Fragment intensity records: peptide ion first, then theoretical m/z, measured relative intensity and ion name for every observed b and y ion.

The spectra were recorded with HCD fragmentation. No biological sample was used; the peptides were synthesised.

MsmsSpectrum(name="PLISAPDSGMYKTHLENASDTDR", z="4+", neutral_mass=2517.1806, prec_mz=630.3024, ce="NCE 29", data={175.119: (12, "y(1)+"), 211.144: (53, "b(2)+"), 324.228: (10, "b(3)+"), 391.194: (12, "y(3)+"), 411.260: (3, "b(4)+"), 482.297: (6, "b(5)+"), 506.221: (7, "y(4)+"), 537.945: (3, "b(15)+++"), 579.263: (2, "y(10)++"), 579.934: (3, "y(15)+++"), 580.959: (4, "b(16)+++"), 593.253: (21, "y(5)+"), 608.944: (8, "y(16)+++"), 618.973: (7, "b(17)+++"), 630.818: (100, "b(12)++"), 664.290: (9, "y(6)+"), 679.637: (74, "y(18)+++"), 693.834: (10, "y(12)++"), 703.316: (24, "y(19)+++"), 732.327: (16, "y(20)+++"), 749.872: (3, "b(14)++"), 770.022: (20, "y(21)+++"), 775.366: (18, "y(13)++"), 778.333: (19, "y(7)+"), 806.414: (3, "b(15)++"), 807.717: (3, "y(22)+++"), 838.430: (5, "b(9)+"), 840.886: (5, "y(14)++"), 869.397: (12, "y(15)++"), 907.375: (14, "y(8)+"), 912.913: (17, "y(16)++"), 970.426: (11, "y(17)++"), 1018.953: (31, "y(18)++"), 1020.459: (11, "y(9)+"), 1054.471: (5, "y(19)++"), 1097.987: (15, "y(20)++"), 1258.566: (3, "y(11)+")})

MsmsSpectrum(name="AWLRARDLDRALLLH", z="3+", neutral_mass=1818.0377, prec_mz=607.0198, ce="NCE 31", data={156.077: (100, "y(1)+"), 258.124: (4, "b(2)+"), 269.161: (8, "y(2)+"), 361.737: (3, "y(6)++"), 377.727: (4, "b(6)++"), 382.245: (1, "y(3)+"), 435.241: (29, "b(7)++"), 475.793: (5, "y(8)++"), 527.309: (3, "b(4)+"), 533.306: (1, "y(9)++"), 549.296: (29, "b(9)++"), 566.366: (1, "y(5)+"), 627.347: (4, "b(10)++"), 646.875: (3, "y(11)++"), 662.865: (3, "b(11)++"), 719.407: (5, "b(12)++"), 722.467: (8, "y(6)+"), 754.447: (1, "b(6)+"), 775.949: (18, "b(13)++"), 781.468: (1, "y(13)++"), 832.491: (43, "b(14)++"), 950.578: (5, "y(8)+"), 982.558: (3, "b(8)+"), 1065.605: (1, "y(9)+")})

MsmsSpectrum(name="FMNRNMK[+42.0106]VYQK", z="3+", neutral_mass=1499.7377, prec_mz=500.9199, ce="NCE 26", data={147.113: (9, "y(1)+"), 275.171: (4, "y(2)+"), 279.116: (4, "b(2)+"), 438.235: (11, "y(3)+"), 482.728: (4, "b(7)++"), 532.262: (2, "b(8)++"), 537.303: (15, "y(4)+"), 554.800: (3, "y(8)++"), 611.822: (100, "y(9)++"), 663.303: (5, "b(5)+"), 677.342: (67, "y(10)++"), 707.409: (9, "y(5)+"), 794.344: (7, "b(6)+"), 838.449: (2, "y(6)+"), 964.449: (3, "b(7)+")})

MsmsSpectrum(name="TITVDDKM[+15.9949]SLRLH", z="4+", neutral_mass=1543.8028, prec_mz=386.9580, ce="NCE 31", data={156.077: (97, "y(1)+"), 213.135: (7, "y(3)++"), 215.139: (27, "b(2)+"), 269.161: (11, "y(2)+"), 269.677: (3, "y(4)++"), 300.841: (4, "y(7)+++"), 313.193: (6, "y(5)++"), 316.187: (3, "b(3)+"), 339.183: (22, "y(8)+++"), 377.526: (3, "y(9)+++"), 386.710: (8, "y(6)++"), 387.206: (7, "b(7)++"), 410.548: (9, "y(10)+++"), 425.262: (24, "y(3)+"), 444.231: (6, "y(11)+++"), 450.758: (31, "y(7)++"), 508.271: (33, "y(8)++"), 538.346: (13, "y(4)+"), 565.785: (100, "y(9)++"), 615.319: (27, "y(10)++"), 625.378: (46, "y(5)+"), 638.832: (2, "b(11)++"), 665.843: (17, "y(11)++"), 772.413: (24, "y(6)+"), 773.404: (10, "b(7)+"), 900.508: (2, "y(7)+")})

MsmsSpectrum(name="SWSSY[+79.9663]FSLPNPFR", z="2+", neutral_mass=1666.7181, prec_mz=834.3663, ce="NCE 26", data={175.119: (6, "y(1)+"), 274.119: (38, "b(2)+"), 361.151: (7, "b(3)+"), 419.240: (18, "y(3)+"), 533.283: (4, "y(4)+"), 630.336: (100, "y(5)+"), 697.811: (4, "y(11)++"), 743.420: (21, "y(6)+"), 830.452: (23, "y(7)+"), 977.520: (28, "y(8)+"), 1220.550: (15, "y(9)+"), 1307.582: (14, "y(10)+"), 1394.614: (25, "y(11)+")})